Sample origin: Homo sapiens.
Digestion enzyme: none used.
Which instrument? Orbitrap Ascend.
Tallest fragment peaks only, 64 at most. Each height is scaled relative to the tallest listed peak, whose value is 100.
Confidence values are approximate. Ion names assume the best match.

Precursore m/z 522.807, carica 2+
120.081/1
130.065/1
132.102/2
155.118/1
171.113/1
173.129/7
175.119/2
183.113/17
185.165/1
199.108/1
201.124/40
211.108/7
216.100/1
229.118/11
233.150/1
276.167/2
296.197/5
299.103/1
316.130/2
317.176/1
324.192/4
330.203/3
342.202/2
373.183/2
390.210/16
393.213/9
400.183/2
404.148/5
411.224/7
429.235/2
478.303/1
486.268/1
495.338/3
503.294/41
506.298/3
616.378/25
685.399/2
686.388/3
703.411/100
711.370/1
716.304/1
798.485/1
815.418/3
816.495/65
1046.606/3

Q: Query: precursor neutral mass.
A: Using (m/z − 1.00728) × 2, the mass is 1043.599 Da.

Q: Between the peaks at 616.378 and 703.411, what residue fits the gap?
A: Gap of 87.033 observed, consistent with residue mass 87.032 for serine (S).

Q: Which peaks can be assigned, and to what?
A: 175.119 y1 +R | 276.167 y2 +T | 390.210 y3 +N | 503.294 y4 +I | 616.378 y5 +L | 703.411 y6 +S | 816.495 y7 +I | 229.118 b2 +EV | 342.202 b3 +I | 429.235 b4 +S | 373.183 y3-17 | 486.268 y4-17 | 685.399 y6-18 | 686.388 y6-17 | 798.485 y7-18 | 211.108 b2-18 | 324.192 b3-18 | 411.224 b4-18 | 201.124 a2 | 216.100 int NT

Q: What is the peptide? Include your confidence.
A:
  EVISLINTR - confident, 99%

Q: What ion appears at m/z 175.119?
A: m/z 175.119 represents y1, namely the last residue (R), charge 1+.

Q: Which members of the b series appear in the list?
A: b2, b3 and b4.

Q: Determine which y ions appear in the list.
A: y1, y2, y3, y4, y5, y6 and y7.